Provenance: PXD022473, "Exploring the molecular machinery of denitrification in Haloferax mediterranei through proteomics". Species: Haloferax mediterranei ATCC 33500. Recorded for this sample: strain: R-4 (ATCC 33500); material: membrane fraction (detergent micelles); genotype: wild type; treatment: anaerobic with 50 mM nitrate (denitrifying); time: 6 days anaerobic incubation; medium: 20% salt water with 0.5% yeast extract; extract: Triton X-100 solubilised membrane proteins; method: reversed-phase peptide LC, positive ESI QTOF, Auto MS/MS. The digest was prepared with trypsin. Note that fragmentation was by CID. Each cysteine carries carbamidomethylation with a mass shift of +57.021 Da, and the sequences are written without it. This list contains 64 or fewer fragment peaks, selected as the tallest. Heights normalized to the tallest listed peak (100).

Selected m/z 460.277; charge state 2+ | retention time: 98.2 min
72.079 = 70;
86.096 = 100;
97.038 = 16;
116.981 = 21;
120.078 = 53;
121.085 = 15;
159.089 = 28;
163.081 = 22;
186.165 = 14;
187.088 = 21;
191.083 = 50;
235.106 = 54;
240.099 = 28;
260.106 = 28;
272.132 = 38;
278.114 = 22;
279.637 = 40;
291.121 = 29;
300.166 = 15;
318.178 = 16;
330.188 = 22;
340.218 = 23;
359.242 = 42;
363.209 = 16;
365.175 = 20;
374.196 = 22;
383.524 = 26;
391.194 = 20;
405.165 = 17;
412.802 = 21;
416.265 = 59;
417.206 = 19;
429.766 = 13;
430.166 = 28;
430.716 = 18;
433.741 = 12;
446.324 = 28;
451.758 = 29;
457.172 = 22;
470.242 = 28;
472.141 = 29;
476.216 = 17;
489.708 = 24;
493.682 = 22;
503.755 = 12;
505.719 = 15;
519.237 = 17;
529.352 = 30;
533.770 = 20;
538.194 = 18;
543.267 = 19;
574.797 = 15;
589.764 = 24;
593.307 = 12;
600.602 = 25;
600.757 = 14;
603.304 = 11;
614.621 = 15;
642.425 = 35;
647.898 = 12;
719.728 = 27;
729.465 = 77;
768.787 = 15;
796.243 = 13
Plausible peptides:
1. [Carbamyl]-FSLIGALR (confidence 90%)
Modifications: carbamylation on the N-terminus
Chemical formula: C42H70N12O11
Share of listed intensity explained: 33%
Bonds covered: 5 of 7
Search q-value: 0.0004
Organism: Haloferax mediterranei
Observed mass: 918.539 Da
Residues whose order the peaks leave open: A6-R8
Labelled peaks: 86.096 = immonium L/I | 729.465 = y7 | 416.265 = y4 | 120.078 = immonium F | 191.083 = b1 | 359.242 = y3 | 642.425 = y6 | 529.352 = y5 | 451.758 = precursor-NH3²⁺ | 260.106 = b2-H2O | 278.114 = b2 | 391.194 = b3 | 363.209 = a3